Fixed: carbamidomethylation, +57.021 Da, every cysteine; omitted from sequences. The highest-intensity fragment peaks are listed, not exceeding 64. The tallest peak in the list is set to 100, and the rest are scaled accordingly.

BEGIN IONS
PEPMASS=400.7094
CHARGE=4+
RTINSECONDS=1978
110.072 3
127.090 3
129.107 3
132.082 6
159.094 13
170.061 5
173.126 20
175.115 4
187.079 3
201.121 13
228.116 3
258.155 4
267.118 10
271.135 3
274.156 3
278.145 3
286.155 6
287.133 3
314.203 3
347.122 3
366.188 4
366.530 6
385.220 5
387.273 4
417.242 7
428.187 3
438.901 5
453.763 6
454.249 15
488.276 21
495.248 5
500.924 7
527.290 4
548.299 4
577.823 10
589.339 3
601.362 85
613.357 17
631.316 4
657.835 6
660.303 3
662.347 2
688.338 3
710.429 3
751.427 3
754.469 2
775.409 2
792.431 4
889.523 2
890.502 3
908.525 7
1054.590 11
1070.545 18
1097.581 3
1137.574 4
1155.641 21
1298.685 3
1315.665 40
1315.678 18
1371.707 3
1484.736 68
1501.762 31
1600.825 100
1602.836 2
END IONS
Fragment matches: 175.115 (y1), 387.273 (y3), 613.357 (y5), 385.220 (y6 2+), 453.763 (y7 2+), 527.290 (y8 2+), 577.823 (y9 2+), 657.835 (y10 2+), 438.901 (y10 3+), 500.924 (y11 3+), 286.155 (b2), 751.427 (y6-H2O), 889.523 (y7-NH3), 1137.574 (y9-NH3), 428.187 (b3-H2O), 258.155 (a2), 110.072 (immonium H), 159.094 (immonium W)
Proposed sequence: VWCTFHRPELVR [highly likely, 90%]
Modifications: only the fixed ones
Elemental formula: C73H110N22O17S
Calculated mass: 1598.8140 Da
Error: -3.4 ppm
Explained intensity: 16%
Bond coverage: 9 of 11
Precursor neutral mass: 1598.808 Da

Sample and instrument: Digestion was done with trypsin.